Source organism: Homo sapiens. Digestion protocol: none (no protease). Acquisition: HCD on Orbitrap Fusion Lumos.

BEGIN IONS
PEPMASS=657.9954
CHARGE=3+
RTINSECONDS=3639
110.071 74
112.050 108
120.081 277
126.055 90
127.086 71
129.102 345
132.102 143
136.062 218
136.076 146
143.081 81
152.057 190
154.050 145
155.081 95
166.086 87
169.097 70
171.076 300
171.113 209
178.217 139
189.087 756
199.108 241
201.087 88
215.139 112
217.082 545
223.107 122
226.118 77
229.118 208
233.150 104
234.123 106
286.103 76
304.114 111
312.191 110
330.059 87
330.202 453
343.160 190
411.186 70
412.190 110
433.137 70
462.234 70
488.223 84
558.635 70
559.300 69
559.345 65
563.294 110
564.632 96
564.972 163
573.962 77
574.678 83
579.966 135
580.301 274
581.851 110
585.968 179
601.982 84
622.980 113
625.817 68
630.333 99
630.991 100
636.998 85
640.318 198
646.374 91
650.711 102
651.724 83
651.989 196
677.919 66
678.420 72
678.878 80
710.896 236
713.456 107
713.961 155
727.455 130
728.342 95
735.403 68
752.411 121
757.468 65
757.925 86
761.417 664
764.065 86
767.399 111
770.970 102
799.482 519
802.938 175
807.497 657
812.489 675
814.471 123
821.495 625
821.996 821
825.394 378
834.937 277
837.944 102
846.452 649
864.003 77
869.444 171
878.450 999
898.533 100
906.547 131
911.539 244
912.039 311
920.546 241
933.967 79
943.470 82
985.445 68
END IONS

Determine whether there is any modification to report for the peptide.
Yes, the peptide has oxidation on M4.

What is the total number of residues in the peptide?
Peptide length = 17 residues.

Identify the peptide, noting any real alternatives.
{"SESM(ox)TEETLKRAKEIGF": "99%"}

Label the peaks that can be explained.
120.081,immonium F
166.086,y1+
189.087,a2+
217.082,b2+
223.107,y2+
286.103,b3-H2O+
304.114,b3+
433.137,b4-H2O+
581.851,y10++
585.968,y15+++
646.374,y11++
651.989,precursor-H2O+++
710.896,y12++
752.411,y13-H2O++
761.417,y13++
802.938,y14-CH4SO++
834.937,y14++
846.452,y15-CH4SO++
869.444,y15-H2O++
878.450,y15++
933.967,y16-H2O++